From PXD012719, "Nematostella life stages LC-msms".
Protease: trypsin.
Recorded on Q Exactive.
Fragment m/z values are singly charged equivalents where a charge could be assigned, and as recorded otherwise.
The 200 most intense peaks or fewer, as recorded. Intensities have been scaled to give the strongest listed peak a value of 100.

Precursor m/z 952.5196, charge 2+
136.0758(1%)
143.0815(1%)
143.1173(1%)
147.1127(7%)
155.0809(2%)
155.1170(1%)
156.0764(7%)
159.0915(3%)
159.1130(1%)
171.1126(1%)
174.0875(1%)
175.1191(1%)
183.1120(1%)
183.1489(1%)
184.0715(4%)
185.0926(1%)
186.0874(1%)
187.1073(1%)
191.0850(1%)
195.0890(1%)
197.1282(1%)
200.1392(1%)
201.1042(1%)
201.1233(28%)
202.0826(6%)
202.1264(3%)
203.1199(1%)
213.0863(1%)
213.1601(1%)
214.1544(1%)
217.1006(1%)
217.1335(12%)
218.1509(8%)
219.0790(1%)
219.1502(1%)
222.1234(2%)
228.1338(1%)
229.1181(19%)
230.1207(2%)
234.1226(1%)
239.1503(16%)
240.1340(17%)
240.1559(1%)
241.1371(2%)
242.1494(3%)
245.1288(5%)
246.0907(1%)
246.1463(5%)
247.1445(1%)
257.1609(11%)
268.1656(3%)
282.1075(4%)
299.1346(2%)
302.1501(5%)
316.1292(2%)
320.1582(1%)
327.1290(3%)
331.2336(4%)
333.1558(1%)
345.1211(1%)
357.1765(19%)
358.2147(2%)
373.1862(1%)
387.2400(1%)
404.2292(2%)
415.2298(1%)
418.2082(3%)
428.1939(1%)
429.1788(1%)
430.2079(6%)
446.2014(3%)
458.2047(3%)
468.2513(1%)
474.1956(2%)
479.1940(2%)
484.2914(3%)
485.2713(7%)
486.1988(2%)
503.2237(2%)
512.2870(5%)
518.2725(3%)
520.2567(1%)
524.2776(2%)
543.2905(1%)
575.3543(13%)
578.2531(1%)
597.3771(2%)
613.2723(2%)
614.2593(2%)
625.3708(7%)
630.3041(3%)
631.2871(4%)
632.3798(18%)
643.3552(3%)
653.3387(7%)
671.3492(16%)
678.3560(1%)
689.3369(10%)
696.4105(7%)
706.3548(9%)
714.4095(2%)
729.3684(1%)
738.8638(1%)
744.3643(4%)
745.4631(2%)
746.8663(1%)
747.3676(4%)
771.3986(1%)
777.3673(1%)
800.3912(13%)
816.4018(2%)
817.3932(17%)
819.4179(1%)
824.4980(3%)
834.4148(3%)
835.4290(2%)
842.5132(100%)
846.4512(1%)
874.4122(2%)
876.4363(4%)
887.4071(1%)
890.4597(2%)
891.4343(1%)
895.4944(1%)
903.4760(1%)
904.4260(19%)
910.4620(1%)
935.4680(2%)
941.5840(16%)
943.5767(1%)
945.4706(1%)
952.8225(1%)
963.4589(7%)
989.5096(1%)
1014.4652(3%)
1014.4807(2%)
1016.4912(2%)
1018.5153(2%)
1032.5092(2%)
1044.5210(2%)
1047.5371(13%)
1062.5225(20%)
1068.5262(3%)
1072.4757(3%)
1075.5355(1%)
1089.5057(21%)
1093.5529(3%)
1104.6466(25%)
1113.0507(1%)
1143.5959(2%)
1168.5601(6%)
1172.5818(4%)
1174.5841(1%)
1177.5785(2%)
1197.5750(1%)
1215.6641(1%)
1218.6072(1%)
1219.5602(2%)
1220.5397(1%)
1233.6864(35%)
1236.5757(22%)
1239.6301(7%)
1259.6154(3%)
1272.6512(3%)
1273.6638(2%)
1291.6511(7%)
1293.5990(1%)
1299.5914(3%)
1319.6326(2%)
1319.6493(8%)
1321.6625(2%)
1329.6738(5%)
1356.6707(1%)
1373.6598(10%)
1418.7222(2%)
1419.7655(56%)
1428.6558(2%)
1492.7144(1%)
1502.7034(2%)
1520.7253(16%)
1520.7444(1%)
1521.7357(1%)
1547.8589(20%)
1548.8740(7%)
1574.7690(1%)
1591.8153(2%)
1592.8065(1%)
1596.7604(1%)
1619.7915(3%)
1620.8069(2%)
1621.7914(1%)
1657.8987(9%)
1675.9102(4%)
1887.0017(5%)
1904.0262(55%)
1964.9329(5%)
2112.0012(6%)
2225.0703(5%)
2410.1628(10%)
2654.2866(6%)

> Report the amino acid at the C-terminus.
Lysine, written K.

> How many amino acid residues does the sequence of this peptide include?
The peptide has 16 residues.

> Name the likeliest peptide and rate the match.
DIQKWEYVPLGPFLAK
Estimated probability: 99%

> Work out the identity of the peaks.
147.11,y1+
218.15,y2+
331.23,y3+
575.35,y5+
632.38,y6+
745.46,y7+
842.51,y8+
941.58,y9+
1104.65,y10+
1233.69,y11+
1419.77,y12+
1547.86,y13+
1675.91,y14+
229.12,b2+
357.18,b3+
485.27,b4+
671.35,b5+
800.39,b6+
963.46,b7+
1062.52,b8+
1272.65,b10+
1329.67,b11+
200.14,y2-H2O+
1215.66,y11-H2O+
1657.90,y14-H2O+
653.34,b5-H2O+
1044.52,b8-H2O+
835.43,b14-NH3++
201.12,a2+
643.36,a5+
1904.03,prec+
143.12,internal-LG-CO
155.08,internal-GP
171.11,internal-LG
197.13,internal-VP
214.15,internal-IQ-CO
217.13,internal-PF-CO
242.15,internal-IQ
245.13,internal-PF
257.16,internal-QK
268.17,internal-PLG
302.15,internal-GPF
316.13,internal-WE
358.21,internal-PFL
479.19,internal-WEY
512.29,internal-PLGPF
625.37,internal-PLGPFL
136.08,imm. Y
159.09,imm. W
202.13,a2+ M+1
230.12,b2+ M+1
1273.66,b10+ M+1
1548.87,y13+ M+1

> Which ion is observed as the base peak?
It is y8+ at m/z 842.5132: the last 8 residues (PLGPFLAK), charge 1+.

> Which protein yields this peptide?
Fumarylacetoacetase (NEMVEDRAFT_v1g241460, A7RY01), residues 238 to 253.